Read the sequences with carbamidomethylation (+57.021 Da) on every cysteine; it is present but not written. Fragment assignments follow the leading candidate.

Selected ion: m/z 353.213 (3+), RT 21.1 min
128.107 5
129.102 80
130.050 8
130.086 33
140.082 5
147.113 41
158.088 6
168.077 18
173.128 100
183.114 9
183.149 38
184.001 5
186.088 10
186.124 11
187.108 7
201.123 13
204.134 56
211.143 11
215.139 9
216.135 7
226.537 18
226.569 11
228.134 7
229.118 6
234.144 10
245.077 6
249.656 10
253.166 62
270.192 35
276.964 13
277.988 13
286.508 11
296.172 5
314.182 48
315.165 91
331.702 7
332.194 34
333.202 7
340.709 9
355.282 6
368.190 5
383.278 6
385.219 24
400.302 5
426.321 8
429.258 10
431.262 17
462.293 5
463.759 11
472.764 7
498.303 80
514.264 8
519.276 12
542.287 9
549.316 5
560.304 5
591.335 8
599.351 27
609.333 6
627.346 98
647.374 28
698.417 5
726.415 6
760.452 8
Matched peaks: 147.11 y1 +K; 234.14 y2 +S; 519.28 y5 +ADV; 647.37 y6 +K; 760.45 y7 +I; 429.26 y8^2 +P; 286.51 y8^3; 201.12 b2 +SI; 129.10 y1-H2O; 130.09 y1-NH3; 216.14 y2-H2O; 183.11 b2-H2O; 173.13 a2; 315.17 KAD internal
Sequences that fit:
#1 SIPIKADVSK, probability 0.99
Mods: none | Molecular formula: C47H84N12O15 | Calculated mass: 1056.6179 Da | Matched intensity: 35% | Bond coverage: 6 of 9
Further peaks fit a co-eluting peptide: LRIDEVQGK/3 at m/z 353.20, with 204.13 y2; 270.19 b2; 332.19 y3; 383.28 b3; 431.26 y4; 498.30 b4; 560.30 y5; 627.35 b5; 726.42 b6

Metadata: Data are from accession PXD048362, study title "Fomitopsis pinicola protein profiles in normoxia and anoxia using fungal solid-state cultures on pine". The sample was taken from Fomitopsis pinicola. Proteins were proteolysed with trypsin. The experiment used Orbitrap Exploris 480 as its mass spectrometer.